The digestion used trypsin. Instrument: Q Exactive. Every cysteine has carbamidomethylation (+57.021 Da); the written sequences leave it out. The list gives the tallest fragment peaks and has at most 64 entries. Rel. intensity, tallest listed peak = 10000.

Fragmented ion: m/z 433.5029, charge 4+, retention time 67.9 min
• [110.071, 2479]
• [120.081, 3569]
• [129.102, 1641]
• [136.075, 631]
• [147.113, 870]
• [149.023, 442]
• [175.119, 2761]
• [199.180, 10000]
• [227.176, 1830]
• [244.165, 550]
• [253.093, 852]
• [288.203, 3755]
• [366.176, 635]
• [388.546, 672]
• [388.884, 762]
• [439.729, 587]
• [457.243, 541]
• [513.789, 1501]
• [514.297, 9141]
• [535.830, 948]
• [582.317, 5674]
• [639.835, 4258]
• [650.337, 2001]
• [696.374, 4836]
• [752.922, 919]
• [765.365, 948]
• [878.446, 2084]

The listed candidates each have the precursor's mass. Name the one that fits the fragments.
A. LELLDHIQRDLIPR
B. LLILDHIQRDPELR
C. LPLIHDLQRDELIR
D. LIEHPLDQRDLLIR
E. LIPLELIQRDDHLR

Pick B, LLILDHIQRDPELR. b and y ion matches: 1 for A, 11 for B, 2 for C, 4 for D and 4 for E.

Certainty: confident, 99%
Fragment assignments: 175.119 [y1 +R] | 288.203 [y2 +L] | 514.297 [y4 +PE] | 457.243 [y7^2 +QRD] | 513.789 [y8^2 +I] | 582.317 [y9^2 +H] | 388.546 [y9^3] | 639.835 [y10^2 +D] | 696.374 [y11^2 +L] | 752.922 [y12^2 +I] | 227.176 [b2 +LL] | 199.180 [a2] | 253.093 [int. DH] | 366.176 [int. LDH] | 110.071 [imm. H] | 388.884 [y9^3 M+1]